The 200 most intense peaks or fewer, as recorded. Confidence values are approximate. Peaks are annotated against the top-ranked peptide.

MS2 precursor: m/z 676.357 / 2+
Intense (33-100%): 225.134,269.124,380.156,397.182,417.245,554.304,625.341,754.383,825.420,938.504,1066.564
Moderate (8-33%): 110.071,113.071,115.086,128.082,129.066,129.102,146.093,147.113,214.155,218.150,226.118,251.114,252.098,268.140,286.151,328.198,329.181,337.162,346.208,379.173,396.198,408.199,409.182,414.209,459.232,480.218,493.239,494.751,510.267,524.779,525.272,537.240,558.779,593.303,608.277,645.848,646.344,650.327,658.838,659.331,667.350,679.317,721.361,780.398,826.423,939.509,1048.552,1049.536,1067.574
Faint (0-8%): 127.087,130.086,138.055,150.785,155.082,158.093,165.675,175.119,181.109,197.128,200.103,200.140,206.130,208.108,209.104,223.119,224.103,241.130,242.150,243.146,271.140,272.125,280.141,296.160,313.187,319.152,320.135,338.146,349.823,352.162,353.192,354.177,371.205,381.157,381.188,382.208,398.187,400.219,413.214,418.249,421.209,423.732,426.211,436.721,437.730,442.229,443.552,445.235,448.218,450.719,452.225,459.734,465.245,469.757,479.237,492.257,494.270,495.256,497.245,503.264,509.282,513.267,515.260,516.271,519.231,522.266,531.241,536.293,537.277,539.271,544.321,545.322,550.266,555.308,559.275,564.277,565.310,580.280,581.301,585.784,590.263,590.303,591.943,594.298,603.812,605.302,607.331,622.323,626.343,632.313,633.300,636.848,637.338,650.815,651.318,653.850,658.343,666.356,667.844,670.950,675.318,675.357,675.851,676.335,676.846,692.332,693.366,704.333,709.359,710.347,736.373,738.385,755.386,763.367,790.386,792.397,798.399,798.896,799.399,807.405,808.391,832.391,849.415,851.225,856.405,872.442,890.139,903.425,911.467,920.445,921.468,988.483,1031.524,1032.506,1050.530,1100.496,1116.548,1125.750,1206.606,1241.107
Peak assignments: 110.071 (Imm-H); 129.102 (y1-H2O); 130.086 (y1-NH3); 147.113 (y1); 181.109 (int(AH-CO)); 200.103 (int(AQ)); 200.140 (y2-H2O); 209.104 (int(AH)); 214.155 (int(QL-CO)); 218.150 (y2); 242.150 (int(QL)); 268.140 (b2-H2O); 269.124 (b2-NH3); 271.140 (int(AQA)); 272.125 (int(AEA)); 280.141 (int(AHA)); 286.151 (b2); 313.187 (int(QLA)); 320.135 (int(EAH-H2O)); 328.198 (y3-H2O); 329.181 (y3-NH3); 337.162 (int(HAQ)); 338.146 (int(EAH)); 346.208 (y3); 396.198 (b3-H2O); 397.182 (b3-NH3); 398.187 (b3-NH3 iso1); 400.219 (y4-NH3); 408.199 (int(AHAQ)); 409.182 (int(AEAH)); 413.214 (y8^2+); 414.209 (b3); 417.245 (y4); 418.249 (y4 iso1); 442.229 (int(QLAE)); 459.232 (b8-H2O^2+); 459.734 (b8-H2O^2+ iso1); 469.757 (y9^2+); 494.751 (b9-H2O^2+); 495.256 (b9-H2O^2+ iso1); 509.282 (b4-H2O); 510.267 (b4-NH3); 524.779 (y10-H2O^2+); 525.272 (y10-NH3^2+); 537.277 (y5-NH3); 554.304 (y5); 555.308 (y5 iso1); 558.779 (b10-H2O^2+); 559.275 (b10-H2O^2+ iso1); 581.301 (b5-NH3); 594.298 (b11-H2O^2+); 603.812 (y11-NH3^2+); 625.341 (y6); 626.343 (y6 iso1); 667.350 (prec-H2O^2+); 709.359 (b6-H2O); 710.347 (b6-NH3); 736.373 (y7-H2O); 754.383 (y7); 755.386 (y7 iso1); 780.398 (b7-H2O); 807.405 (y8-H2O); 808.391 (y8-NH3); 825.420 (y8); 826.423 (y8 iso1); 938.504 (y9); 939.509 (y9 iso1); 1048.552 (y10-H2O); 1049.536 (y10-NH3); 1066.564 (y10); 1067.574 (y10 iso1); 1116.548 (b10-H2O)
Top hit: QR(cit)QLAEAHAQAK 99%
Mods: citrullination on R2
Cleavages seen: 10 of 11
Protein match: Plectin (PLEC, Q15149)
Residues: 1509-1520
Neutral mass: 1350.699 Da
Residues whose order the peaks leave open: Q1-R2

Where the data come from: The origin of the sample is Homo sapiens. Sample details: clinical group: histologically normal; time: adult; material: spinal cord; extract: basic reversed-phase peptide fractionation; method: basic reversed-phase fractionation, LTQ Orbitrap Elite; fraction: 14. Digest: trypsin. The method of fragmentation was HCD.